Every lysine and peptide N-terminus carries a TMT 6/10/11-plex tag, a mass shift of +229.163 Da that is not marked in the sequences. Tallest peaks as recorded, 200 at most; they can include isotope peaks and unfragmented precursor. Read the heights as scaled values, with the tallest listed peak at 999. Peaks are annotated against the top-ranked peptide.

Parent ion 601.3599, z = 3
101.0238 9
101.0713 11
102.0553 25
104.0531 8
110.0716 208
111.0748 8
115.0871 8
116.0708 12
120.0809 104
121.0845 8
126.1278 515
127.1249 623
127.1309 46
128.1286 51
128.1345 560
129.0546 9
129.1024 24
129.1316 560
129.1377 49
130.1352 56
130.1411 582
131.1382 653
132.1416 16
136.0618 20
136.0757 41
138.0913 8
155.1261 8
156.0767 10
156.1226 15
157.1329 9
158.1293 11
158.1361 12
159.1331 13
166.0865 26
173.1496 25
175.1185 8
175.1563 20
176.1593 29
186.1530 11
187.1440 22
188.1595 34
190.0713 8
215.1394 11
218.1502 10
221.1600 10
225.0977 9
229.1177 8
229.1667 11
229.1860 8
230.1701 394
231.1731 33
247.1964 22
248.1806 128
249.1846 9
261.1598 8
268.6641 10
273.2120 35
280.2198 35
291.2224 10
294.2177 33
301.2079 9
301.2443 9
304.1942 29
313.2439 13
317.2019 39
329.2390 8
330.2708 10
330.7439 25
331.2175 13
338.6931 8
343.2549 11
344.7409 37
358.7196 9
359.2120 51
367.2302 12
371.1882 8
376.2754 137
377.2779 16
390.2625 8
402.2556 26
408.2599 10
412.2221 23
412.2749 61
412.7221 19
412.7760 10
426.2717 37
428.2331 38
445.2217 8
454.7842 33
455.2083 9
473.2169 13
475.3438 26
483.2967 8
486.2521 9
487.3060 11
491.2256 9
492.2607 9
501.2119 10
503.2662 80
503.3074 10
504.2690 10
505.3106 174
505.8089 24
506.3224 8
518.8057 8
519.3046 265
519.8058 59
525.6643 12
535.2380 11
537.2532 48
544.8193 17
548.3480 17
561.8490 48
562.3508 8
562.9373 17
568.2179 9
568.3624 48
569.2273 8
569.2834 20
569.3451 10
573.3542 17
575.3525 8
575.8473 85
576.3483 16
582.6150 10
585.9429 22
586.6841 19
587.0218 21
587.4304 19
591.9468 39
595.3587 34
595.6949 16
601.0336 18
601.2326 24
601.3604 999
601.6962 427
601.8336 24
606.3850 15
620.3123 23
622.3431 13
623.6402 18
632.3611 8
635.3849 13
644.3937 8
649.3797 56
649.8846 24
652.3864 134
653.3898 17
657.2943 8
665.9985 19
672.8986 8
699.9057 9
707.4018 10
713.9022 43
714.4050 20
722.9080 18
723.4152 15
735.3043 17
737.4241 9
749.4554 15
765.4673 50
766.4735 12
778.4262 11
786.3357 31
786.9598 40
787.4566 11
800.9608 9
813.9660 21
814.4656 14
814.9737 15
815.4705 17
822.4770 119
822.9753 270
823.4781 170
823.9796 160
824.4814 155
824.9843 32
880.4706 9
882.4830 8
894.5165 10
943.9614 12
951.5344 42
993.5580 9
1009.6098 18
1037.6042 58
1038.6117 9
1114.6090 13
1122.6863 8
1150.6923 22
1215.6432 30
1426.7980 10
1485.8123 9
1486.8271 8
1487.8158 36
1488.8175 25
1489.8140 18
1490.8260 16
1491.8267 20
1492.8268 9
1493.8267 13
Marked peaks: 376.2754: y1 | 652.3864: y3 | 765.4673: y4 | 894.5165: y5 | 951.5344: y6 | 1215.6432: y8 | 587.4304: b1 | 294.2177: b1^2 | 344.7409: b2^2 | 426.2717: b3^2 | 454.7842: b4^2 | 1037.6042: b5 | 519.3046: b5^2 | 1150.6923: b6 | 575.8473: b6^2 | 649.3797: b7^2 | 1426.7980: b8 | 713.9022: b8^2 | 487.3060: y2-H2O | 1009.6098: a5 | 1122.6863: a6 | 595.3587: prec-H2O^3 | 601.3604: prec^3 | 102.0553: immonium E | 120.0809: immonium F | 136.0757: immonium Y | 230.1701: intact tag | 126.1278: reporter ion | 127.1249: reporter ion | 127.1309: reporter ion | 128.1286: reporter ion | 128.1345: reporter ion | 129.1316: reporter ion | 129.1377: reporter ion | 130.1352: reporter ion | 130.1411: reporter ion | 131.1382: reporter ion | 121.0845: immonium F 13C | 132.1416: reporter ion 13C | 231.1731: intact tag 13C | 377.2779: y1 13C | 519.8058: b5^2 13C | 576.3483: b6^2 13C | 595.6949: prec-H2O^3 13C | 601.6962: prec^3 13C | 649.8846: b7^2 13C | 653.3898: y3 13C | 714.4050: b8^2 13C | 766.4735: y4 13C | 1038.6117: b5 13C
Rank 1: KTYGEIFEK (99%)
Modifications: only the fixed ones | Chemical formula: C76[13C]12H139N14[15N]3O22 | Calculated mass: 1801.0594 Da | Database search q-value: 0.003 | Source protein: NADH dehydrogenase [ubiquinone] 1 subunit C2 (NDUFC2, O95298) | Residues: 106-114 | Species: Homo sapiens

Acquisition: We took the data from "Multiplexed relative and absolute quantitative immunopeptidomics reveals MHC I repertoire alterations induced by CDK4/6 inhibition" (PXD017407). Sample organism: Homo sapiens. Sample details: strain: IPC-298; material: cultured cells; extract: MHC class I immunoprecipitated peptides. For digestion, trypsin was used. Measured on Q Exactive HF (HCD).